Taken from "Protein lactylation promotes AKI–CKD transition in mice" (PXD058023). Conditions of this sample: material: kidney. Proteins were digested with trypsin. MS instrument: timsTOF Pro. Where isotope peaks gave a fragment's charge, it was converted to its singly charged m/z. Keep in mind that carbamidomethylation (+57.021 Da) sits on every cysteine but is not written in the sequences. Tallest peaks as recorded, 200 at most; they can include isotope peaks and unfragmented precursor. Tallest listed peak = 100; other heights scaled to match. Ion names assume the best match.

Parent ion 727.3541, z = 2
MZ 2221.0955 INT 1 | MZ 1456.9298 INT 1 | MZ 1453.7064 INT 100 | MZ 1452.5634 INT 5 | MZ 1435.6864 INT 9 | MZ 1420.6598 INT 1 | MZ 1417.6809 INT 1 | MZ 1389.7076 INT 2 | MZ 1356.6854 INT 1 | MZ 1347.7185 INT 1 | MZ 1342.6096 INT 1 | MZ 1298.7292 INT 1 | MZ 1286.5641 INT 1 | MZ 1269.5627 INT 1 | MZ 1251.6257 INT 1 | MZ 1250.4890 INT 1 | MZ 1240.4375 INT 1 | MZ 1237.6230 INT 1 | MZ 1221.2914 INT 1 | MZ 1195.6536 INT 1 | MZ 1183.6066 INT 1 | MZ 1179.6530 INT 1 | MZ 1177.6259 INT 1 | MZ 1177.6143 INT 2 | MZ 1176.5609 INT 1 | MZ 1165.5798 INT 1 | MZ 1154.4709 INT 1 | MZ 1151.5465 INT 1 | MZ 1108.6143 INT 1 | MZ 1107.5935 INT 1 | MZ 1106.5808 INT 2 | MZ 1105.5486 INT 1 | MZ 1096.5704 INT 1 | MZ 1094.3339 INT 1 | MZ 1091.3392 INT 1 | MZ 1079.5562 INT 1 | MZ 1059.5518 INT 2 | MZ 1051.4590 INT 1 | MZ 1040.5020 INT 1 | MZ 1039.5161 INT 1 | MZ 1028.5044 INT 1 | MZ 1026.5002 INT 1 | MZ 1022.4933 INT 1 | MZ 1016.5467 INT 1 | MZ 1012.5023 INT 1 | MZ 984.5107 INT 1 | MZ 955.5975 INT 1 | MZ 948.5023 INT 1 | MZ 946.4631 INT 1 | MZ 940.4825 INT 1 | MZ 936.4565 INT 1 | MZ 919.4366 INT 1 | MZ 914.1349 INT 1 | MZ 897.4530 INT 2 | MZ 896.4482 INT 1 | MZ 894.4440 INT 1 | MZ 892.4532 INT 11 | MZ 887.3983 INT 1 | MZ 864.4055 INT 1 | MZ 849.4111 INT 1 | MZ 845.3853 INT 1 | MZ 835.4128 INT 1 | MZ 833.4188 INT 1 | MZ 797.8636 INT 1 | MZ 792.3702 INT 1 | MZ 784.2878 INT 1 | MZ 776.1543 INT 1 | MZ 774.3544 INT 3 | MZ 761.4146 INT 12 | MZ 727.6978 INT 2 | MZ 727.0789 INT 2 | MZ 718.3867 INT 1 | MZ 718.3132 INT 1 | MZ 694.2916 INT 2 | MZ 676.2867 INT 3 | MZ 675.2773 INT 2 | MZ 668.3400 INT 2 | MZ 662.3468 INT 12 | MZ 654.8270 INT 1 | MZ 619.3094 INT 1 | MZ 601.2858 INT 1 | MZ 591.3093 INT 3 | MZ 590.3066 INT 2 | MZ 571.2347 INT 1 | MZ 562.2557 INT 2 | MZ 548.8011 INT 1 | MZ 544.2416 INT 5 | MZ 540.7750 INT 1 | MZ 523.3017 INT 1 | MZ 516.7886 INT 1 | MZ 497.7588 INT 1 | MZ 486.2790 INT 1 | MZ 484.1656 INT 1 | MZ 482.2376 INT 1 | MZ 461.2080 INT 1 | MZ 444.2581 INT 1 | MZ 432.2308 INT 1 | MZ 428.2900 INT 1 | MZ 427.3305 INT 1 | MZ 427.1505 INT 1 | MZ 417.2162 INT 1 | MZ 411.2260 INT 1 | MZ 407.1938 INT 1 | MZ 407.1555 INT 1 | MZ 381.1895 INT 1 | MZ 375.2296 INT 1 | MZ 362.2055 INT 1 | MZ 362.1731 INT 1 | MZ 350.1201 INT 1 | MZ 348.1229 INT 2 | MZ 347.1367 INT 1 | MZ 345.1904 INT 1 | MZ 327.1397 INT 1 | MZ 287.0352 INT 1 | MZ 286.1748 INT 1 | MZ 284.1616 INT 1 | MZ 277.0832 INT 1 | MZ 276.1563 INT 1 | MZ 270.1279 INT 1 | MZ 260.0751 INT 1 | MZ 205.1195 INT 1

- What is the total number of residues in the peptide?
  The peptide is 12 residues long.

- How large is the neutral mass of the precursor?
  1452.694 Da = 2 × (m/z − 1.00728).

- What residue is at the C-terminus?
  R = arginine.

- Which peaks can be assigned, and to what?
  375.2296 [y3 +ISR], 591.3093 [y5 +DT], 662.3468 [y6 +A], 761.4146 [y7 +V], 892.4532 [y8 +M], 1106.5808 [y9 +K[+86.0368]], 1177.6259 [y10 +A], 277.0832 [b2 +EM[+15.9949]], 348.1229 [b3 +A], 562.2557 [b4 +K[+86.0368]], 792.3702 [b6 +MV], 544.2416 [b4-H2O], 675.2773 [b5-H2O], 774.3544 [b6-H2O], 845.3853 [b7-H2O], 1453.7064 [parent], 417.2162 [int(AK[+86.0368]M)], 1107.5935 [y9 M+1]

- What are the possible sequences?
  EM[+15.9949]AK[+86.0368]MVADTISR (fairly confident)